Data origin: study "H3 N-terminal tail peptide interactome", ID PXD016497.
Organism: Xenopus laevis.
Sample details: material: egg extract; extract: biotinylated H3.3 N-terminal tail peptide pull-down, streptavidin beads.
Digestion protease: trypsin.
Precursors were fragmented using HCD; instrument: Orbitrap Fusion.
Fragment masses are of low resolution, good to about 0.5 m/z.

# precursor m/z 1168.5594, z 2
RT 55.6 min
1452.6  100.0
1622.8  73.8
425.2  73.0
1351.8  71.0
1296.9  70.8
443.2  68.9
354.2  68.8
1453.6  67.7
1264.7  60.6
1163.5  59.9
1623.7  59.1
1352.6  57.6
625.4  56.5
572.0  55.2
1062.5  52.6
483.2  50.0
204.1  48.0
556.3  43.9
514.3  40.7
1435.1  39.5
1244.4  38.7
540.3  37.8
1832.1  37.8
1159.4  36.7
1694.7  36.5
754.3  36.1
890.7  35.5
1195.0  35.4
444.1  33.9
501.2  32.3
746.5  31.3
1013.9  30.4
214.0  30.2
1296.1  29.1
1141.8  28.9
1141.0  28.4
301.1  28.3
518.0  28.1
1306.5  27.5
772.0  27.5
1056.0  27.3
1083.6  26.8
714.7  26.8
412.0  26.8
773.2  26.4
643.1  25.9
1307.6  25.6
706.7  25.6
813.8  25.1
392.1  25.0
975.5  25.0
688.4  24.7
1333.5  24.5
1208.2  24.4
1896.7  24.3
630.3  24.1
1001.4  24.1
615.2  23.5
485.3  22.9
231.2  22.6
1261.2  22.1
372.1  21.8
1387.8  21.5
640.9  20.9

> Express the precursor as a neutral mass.
A neutral mass of 2335.104 Da follows from (m/z − 1.00728) × 2.

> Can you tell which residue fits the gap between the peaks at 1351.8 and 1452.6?
The observed gap, 100.8, agrees with the residue mass of threonine (T), 101.0.

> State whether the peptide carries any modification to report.
Nope.

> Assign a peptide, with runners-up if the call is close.
AAAASAAEAGITSTTGDDSDEALLK
Certainty: 0.99
Competing matches: none

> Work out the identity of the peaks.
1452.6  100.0 y14
1622.8  73.8 y16
425.2  73.0 b6-18
1351.8  71.0 y13
1296.9  70.8 ?
443.2  68.9 b6
354.2  68.8 b5-18
1453.6  67.7 y14 iso1
1264.7  60.6 y12
1163.5  59.9 y11
1623.7  59.1 y16 iso1
1352.6  57.6 y13 iso1
625.4  56.5 b8-18
572.0  55.2 ?
1062.5  52.6 y10
483.2  50.0 ?
204.1  48.0 ?
556.3  43.9 ?
514.3  40.7 b7
1435.1  39.5 ?
1244.4  38.7 ?
540.3  37.8 ?
1832.1  37.8 ?
1159.4  36.7 precursor-18(2+)
1694.7  36.5 ?
754.3  36.1 ?
890.7  35.5 y8
1195.0  35.4 ?
444.1  33.9 ?
501.2  32.3 ?
746.5  31.3 ?
1013.9  30.4 ?
214.0  30.2 b3
1296.1  29.1 ?
1141.8  28.9 ?
1141.0  28.4 ?
301.1  28.3 ?
518.0  28.1 ?
1306.5  27.5 ?
772.0  27.5 ?
1056.0  27.3 ?
1083.6  26.8 ?
714.7  26.8 ?
412.0  26.8 ?
773.2  26.4 ?
643.1  25.9 b8
1307.6  25.6 ?
706.7  25.6 ?
813.8  25.1 ?
392.1  25.0 ?
975.5  25.0 ?
688.4  24.7 y6
1333.5  24.5 ?
1208.2  24.4 ?
1896.7  24.3 ?
630.3  24.1 ?
1001.4  24.1 ?
615.2  23.5 a8
485.3  22.9 ?
231.2  22.6 ?
1261.2  22.1 ?
372.1  21.8 b5
1387.8  21.5 ?
640.9  20.9 ?

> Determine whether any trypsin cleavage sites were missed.
No, none.

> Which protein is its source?
26S proteasome non-ATPase regulatory subunit 4 (psmd4.L, A0A1L8FDD6), residues 238 to 262.

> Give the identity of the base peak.
The peak at m/z 1452.6 comes from y14, that is, the last 14 residues (TSTTGDDSDEALLK), charge 1+.

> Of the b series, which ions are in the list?
b3, b5, b6, b7 and b8.